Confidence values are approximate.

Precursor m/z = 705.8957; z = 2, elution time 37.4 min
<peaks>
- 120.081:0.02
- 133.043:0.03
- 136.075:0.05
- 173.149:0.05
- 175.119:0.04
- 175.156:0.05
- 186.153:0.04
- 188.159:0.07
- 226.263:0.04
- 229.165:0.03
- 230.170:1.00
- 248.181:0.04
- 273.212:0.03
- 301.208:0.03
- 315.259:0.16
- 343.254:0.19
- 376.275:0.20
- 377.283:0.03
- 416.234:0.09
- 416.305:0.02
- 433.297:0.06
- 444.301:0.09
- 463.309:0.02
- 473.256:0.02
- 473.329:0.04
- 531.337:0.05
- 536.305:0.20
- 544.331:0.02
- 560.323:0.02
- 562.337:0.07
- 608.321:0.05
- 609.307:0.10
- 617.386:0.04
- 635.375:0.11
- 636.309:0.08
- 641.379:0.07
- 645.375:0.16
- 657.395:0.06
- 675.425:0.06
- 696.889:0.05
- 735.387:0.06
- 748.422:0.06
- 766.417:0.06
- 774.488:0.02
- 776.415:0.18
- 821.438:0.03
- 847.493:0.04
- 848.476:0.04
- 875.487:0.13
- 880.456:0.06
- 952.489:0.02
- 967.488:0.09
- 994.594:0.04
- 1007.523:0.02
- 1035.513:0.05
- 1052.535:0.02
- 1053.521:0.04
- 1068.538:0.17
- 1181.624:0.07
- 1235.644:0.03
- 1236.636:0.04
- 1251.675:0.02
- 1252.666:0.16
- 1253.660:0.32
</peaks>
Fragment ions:
* 376.275 = y1 +K[+229.1629]
* 536.305 = y2 +C[+57.0215]
* 635.375 = y3 +V
* 766.417 = y4 +M
* 880.456 = y5 +N
* 967.488 = y6 +S
* 1068.538 = y7 +T
* 343.254 = b1 +[+229.1629]-L
* 444.301 = b2 +T
* 531.337 = b3 +S
* 645.375 = b4 +N
* 776.415 = b5 +M
* 875.487 = b6 +V
* 1035.513 = b7 +C[+57.0215]
* 315.259 = a1
* 416.305 = a2
* 748.422 = a5
* 847.493 = a6
* 1007.523 = a7
* 696.889 = p-H2O 2+
* 133.043 = immonium C(cam)
* 230.170 = cleaved tag
Top candidate: [+229.1629]-LTSNMVC[+57.0215]K[+229.1629], probability 0.99
Mass error: -0.6 ppm
Source protein: Ubiquitin carboxyl-terminal hydrolase 30 (USP30, Q70CQ3)
Protein's organism: Homo sapiens
Neutral mass: 1409.777 Da
Order not shown by the fragments: none

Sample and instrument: Source organism: Homo sapiens. Recorded for this sample: strain: SaOS-2; material: osteosarcoma cells; tmt mix: MST4 overexpression and empty vector control, three replicates each. The digest was prepared with trypsin. Recorded with HCD fragmentation (instrument: Orbitrap Fusion).